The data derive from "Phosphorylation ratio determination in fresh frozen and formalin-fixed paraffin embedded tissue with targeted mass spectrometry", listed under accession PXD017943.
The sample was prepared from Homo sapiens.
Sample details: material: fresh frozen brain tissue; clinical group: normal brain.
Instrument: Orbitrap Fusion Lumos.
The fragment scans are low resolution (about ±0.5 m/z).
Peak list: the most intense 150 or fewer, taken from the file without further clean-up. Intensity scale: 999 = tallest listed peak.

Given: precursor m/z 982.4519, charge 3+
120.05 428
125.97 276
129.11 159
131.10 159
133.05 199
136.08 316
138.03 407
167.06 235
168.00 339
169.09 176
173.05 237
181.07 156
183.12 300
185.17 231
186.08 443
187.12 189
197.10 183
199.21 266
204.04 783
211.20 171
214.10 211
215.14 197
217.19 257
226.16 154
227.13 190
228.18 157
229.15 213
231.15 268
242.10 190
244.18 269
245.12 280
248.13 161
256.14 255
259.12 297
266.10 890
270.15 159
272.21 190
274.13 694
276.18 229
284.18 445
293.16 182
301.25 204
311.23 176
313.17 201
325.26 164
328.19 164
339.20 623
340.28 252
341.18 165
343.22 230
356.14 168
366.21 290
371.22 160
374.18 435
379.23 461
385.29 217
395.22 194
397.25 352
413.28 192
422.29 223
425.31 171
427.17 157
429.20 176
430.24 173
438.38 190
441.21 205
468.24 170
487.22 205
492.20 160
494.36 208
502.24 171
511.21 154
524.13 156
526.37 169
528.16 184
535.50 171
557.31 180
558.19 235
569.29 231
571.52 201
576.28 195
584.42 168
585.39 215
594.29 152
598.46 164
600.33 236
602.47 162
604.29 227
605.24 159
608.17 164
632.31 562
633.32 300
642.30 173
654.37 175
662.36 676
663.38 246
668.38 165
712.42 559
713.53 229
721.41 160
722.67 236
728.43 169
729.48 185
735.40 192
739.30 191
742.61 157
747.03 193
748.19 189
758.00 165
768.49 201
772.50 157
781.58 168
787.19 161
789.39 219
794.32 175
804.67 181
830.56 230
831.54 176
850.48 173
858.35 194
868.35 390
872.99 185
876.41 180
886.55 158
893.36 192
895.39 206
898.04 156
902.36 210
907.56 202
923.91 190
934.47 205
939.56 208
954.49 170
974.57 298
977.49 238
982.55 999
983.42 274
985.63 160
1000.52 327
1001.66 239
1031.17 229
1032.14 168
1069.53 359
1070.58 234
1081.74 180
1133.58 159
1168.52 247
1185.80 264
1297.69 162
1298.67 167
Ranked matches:
* RSS[Phospho]AGSLESNVEFQPFEPLQPSVLC[Carbamidomethyl]S, probability 0.50
* RSSAGS[Phospho]LESNVEFQPFEPLQPSVLC[Carbamidomethyl]S, probability 0.25
* RS[Phospho]SAGSLESNVEFQPFEPLQPSVLC[Carbamidomethyl]S, probability 0.20
Source protein: IQ motif and SEC7 domain-containing protein 1 (IQSEC1, Q6DN90)
Species: Homo sapiens
Neutral mass: 2944.334 Da
Peaks accounted for (best match):
mz,ion
120.05,imm. F
129.11,a_1
226.16,b_2-H2O
227.13,b_2-NH3
244.18,b_2
248.13,y_2-H2O
266.10,y_2
270.15,b_5++
313.17,b_3-H3PO4
379.23,y_3
429.20,b_9-H3PO4++
441.21,b_5-H3PO4
600.33,b_12-H3PO4++
662.36,y_6
663.38,y_6 M+1
739.30,b_7
868.35,b_8
1000.52,y_9
1001.66,y_9 M+1
1069.53,b_10
1168.52,b_11
1185.80,b_22-H3PO4++